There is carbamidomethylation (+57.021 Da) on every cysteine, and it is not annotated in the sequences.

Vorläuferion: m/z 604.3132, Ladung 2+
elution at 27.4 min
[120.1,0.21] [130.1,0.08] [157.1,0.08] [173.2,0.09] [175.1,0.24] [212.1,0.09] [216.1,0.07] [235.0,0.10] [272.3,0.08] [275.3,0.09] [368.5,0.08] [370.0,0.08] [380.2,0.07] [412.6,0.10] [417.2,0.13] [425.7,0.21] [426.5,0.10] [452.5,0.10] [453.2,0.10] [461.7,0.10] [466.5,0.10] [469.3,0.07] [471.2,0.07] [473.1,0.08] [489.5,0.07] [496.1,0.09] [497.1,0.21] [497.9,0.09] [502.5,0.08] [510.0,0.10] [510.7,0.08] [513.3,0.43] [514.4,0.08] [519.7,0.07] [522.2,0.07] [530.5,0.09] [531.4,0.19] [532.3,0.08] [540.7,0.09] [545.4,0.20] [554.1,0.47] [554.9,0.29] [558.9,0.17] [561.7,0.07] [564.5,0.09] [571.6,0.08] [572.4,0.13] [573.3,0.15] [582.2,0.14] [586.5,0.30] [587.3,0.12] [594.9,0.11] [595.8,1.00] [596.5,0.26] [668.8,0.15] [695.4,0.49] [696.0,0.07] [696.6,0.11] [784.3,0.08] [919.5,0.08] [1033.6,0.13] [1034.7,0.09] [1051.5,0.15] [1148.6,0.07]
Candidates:
1) RAGLDATSFNR, probability 0.99
Mods: none
Precursor mass error: +1.1 ppm
Explained intensity: 34%
Bonds covered: 4 of 10
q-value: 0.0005
Protein: DNA-binding protein (BK022_08630, A0A1S1P7D0)
Order not shown by the fragments: A2-D5, A6-F9
Peaks accounted for:
[120.1,0.21][Imm-F] [130.1,0.08][?] [157.1,0.08][y_1-18] [173.2,0.09][?] [175.1,0.24][y_1] [212.1,0.09][?] [216.1,0.07][?] [235.0,0.10][?] [272.3,0.08][y_2-17] [275.3,0.09][?] [368.5,0.08][?] [370.0,0.08][?] [380.2,0.07][b_4-18] [412.6,0.10][?] [417.2,0.13][?] [425.7,0.21][?] [426.5,0.10][?] [452.5,0.10][?] [453.2,0.10][?] [461.7,0.10][?] [466.5,0.10][?] [469.3,0.07][?] [471.2,0.07][?] [473.1,0.08][?] [489.5,0.07][?] [496.1,0.09][?] [497.1,0.21][?] [497.9,0.09][?] [502.5,0.08][?] [510.0,0.10][?] [510.7,0.08][?] [513.3,0.43][b_5] [514.4,0.08][b_5 isotope] [519.7,0.07][?] [522.2,0.07][?] [530.5,0.09][?] [531.4,0.19][?] [532.3,0.08][?] [540.7,0.09][?] [545.4,0.20][?] [554.1,0.47][?] [554.9,0.29][?] [558.9,0.17][?] [561.7,0.07][?] [564.5,0.09][?] [571.6,0.08][?] [572.4,0.13][?] [573.3,0.15][?] [582.2,0.14][?] [586.5,0.30][?] [587.3,0.12][?] [594.9,0.11][?] [595.8,1.00][precursor-18^2] [596.5,0.26][?] [668.8,0.15][?] [695.4,0.49][y_6] [696.0,0.07][?] [696.6,0.11][?] [784.3,0.08][?] [919.5,0.08][b_9] [1033.6,0.13][b_10] [1034.7,0.09][b_10 isotope] [1051.5,0.15][y_10] [1148.6,0.07][?]

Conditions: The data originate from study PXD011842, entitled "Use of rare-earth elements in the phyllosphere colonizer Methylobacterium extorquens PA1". The sample is from Methylorubrum extorquens PA1. Conditions of this sample: strain: PA1; material: bacterial cells; setting: in planta (Arabidopsis thaliana phyllosphere). The digestion used trypsin. MS2 spectra: HCD, acquired on Orbitrap Fusion. Fragment tolerance: 0.5 m/z.